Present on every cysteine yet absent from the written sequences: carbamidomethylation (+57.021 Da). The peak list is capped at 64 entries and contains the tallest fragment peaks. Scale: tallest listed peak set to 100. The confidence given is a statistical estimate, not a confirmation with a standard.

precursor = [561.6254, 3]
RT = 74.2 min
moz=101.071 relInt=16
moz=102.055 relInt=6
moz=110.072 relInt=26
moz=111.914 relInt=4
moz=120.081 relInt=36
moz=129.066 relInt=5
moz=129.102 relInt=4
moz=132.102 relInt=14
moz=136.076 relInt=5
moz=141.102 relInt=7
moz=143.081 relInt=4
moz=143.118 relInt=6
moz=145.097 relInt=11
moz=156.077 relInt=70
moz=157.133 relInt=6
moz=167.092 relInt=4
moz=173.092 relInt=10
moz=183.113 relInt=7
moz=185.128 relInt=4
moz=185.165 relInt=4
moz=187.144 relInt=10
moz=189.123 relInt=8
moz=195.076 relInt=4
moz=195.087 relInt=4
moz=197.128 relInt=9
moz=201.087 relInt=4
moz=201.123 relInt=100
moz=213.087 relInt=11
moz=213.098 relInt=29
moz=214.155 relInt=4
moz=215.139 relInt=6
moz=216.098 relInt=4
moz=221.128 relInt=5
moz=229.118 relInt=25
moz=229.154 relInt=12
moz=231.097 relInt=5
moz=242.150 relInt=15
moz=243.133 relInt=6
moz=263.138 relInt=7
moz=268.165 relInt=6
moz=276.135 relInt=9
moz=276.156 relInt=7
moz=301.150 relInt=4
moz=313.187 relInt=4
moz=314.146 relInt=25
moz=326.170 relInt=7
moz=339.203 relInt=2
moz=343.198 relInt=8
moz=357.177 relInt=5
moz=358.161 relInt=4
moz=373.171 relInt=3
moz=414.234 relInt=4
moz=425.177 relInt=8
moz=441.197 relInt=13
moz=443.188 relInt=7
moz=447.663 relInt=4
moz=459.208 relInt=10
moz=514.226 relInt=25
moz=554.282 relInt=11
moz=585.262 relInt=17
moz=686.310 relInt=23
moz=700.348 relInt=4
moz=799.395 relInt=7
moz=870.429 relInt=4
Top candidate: DLETIQLAITAAETGH
Est. probability: 99%
Modified residues: none
Calculated mass: 1681.8523 Da
Precursor error: +1.2 ppm
Cleavages seen: 13 of 15
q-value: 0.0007
Observed mass: 1681.854 Da
Peptide ends: one end was not made by the enzyme
Order not fixed by the main ion series: D1-L2, I5-Q6
Peaks accounted for:
| m/z | ion |
|---|---|
| 156.077 | y1 |
| 213.098 | y2 |
| 314.146 | y3 |
| 443.188 | y4 |
| 514.226 | y5 |
| 585.262 | y6 |
| 686.310 | y7 |
| 799.395 | y8 |
| 870.429 | y9 |
| 229.118 | b2 |
| 358.161 | b3 |
| 459.208 | b4 |
| 700.348 | b6 |
| 195.087 | y2-H2O |
| 425.177 | y4-H2O |
| 441.197 | b4-H2O |
| 554.282 | b5-H2O |
| 201.123 | a2 |
| 143.081 | internal AA |
| 145.097 | internal TA-CO |
| 157.133 | internal LA-CO |
| 173.092 | internal TA |
| 185.128 | internal LA |
| 187.144 | internal TI-CO |
| 197.128 | internal TI-H2O |
| 201.087 | internal AE |
| 213.087 | internal ET-H2O |
| 214.155 | internal IQ-CO |
| 215.139 | internal TI |
| 231.097 | internal ET |
| 242.150 | internal IQ |
| 243.133 | internal LE |
| 313.187 | internal QLA |
| 343.198 | internal TIQ |
| 373.171 | internal TAAE |
| 101.071 | Imm-Q |
| 102.055 | Imm-E |
| 110.072 | Imm-H |

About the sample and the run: The sample analysed here came from Synechococcus elongatus PCC 7942 = FACHB-805. The study examines how thylakoid membranes and photosynthetic complexes are formed in the cyanobacterium Synechococcus elongatus PCC 7942. Thylakoid biogenesis was modulated by light: cultures were grown 14 days under growth light or high light, then the high-light culture was moved to low light for 5 days. Thylakoid membrane proteomes were compared across these stages by label-free quantification. Recorded for this sample: strain: PCC 7942; material: isolated thylakoid membranes; genotype: wild type; medium: BG11; treatment: growth light (40 µmol photons m-2 s-1); time: 14 days. enzyme=trypsin. Acquired on Q Exactive.